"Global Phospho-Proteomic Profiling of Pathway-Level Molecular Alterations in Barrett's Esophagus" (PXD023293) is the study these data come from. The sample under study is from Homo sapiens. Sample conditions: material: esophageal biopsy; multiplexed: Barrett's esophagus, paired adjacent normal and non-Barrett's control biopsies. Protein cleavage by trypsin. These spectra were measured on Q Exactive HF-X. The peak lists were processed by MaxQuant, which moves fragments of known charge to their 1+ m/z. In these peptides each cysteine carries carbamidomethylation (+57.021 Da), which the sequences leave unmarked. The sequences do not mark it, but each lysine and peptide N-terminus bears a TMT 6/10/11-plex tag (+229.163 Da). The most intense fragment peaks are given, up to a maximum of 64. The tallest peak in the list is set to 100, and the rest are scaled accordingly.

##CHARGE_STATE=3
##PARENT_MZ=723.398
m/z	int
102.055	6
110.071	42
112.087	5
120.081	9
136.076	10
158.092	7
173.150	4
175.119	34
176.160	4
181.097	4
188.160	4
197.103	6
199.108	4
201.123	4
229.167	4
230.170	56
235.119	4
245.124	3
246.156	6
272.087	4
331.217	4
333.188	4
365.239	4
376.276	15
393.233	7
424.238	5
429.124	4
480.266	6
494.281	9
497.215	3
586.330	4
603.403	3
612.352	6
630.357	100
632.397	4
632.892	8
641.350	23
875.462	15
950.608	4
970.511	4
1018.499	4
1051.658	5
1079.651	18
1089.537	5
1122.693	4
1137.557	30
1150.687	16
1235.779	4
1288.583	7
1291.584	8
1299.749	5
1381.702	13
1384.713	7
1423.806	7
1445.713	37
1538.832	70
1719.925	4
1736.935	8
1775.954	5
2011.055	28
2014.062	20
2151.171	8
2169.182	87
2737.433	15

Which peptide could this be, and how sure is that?
#1 YSLKEALCDPTVASR, probability 0.99

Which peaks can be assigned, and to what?
175.119 [y1 +R], 333.188 [y3 +AS], 630.357 [y6 +PTV], 1018.499 [y9 +LCD], 1089.537 [y10 +A], 1775.954 [y14], 393.233 [b1 +Y], 480.266 [b2 +S], 950.608 [b4 +LK], 1079.651 [b5 +E], 1150.687 [b6 +A], 1423.806 [b8 +LC], 1538.832 [b9 +D], 1736.935 [b11 +PT], 158.092 [y1-NH3], 245.124 [y2-NH3], 612.352 [y6-H2O], 365.239 [a1], 1051.658 [a5], 1122.693 [a6], 102.055 [Imm-E], 112.087 [Imm-R-NH3], 136.076 [Imm-Y], 230.170 [intact tag]

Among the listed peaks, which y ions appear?
y1, y3, y6, y9, y10 and y14.

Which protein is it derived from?
Protein pelota homolog (PELO, Q9BRX2), residues 251 to 265.

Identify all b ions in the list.
b1, b2, b4, b5, b6, b8, b9 and b11.